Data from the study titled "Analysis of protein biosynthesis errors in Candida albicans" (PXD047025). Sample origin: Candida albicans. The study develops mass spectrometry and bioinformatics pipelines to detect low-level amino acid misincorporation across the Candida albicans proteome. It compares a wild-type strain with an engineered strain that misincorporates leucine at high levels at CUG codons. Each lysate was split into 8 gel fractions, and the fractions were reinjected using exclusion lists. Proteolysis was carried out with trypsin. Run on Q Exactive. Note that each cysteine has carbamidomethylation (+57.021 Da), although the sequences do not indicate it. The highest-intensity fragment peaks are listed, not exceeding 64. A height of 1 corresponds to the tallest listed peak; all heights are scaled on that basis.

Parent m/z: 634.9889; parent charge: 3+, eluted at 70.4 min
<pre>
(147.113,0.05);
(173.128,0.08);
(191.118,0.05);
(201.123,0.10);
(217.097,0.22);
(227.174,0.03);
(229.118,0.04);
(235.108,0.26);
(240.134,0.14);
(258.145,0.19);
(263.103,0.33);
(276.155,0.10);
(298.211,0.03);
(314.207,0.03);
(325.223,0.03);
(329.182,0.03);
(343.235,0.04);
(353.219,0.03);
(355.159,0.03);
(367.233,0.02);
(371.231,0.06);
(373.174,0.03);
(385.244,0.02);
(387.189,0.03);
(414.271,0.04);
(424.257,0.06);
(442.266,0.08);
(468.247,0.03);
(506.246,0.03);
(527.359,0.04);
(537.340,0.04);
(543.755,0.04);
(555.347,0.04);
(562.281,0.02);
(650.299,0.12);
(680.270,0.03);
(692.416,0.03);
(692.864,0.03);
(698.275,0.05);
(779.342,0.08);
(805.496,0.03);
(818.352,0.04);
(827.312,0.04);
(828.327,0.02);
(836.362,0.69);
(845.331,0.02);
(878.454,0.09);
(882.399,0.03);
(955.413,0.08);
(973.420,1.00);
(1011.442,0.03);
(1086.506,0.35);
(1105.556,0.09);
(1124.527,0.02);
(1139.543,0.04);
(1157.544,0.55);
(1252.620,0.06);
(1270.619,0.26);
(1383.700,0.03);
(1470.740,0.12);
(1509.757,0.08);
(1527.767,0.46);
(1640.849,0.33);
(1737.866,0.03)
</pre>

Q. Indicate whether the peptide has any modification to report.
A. No, none to report.

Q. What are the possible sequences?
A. FDLGSLLALHGEGSTEEK (secure)

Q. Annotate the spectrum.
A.
147.113,y1+
173.128,int. SL-CO
201.123,int. SL
227.174,int. LL
229.118,int. DL
235.108,a2+
258.145,y2-H2O+
263.103,b2+
276.155,y2+
298.211,int. LLA
314.207,int. SLL
371.231,int. LGSL
373.174,int. DLGS
385.244,int. SLLA
387.189,y3-H2O+
506.246,y4+
543.755,y10++
650.299,y6+
779.342,y7+
818.352,y8-H2O+
836.362,y8+
955.413,y9-H2O+
973.420,y9+
1086.506,y10+
1139.543,y11-H2O+
1157.544,y11+
1252.620,y12-H2O+
1270.619,y12+
1383.700,y13+
1470.740,y14+
1509.757,y15-H2O+
1527.767,y15+
1640.849,y16+
1737.866,y17-H2O+

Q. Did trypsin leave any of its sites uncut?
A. There are none.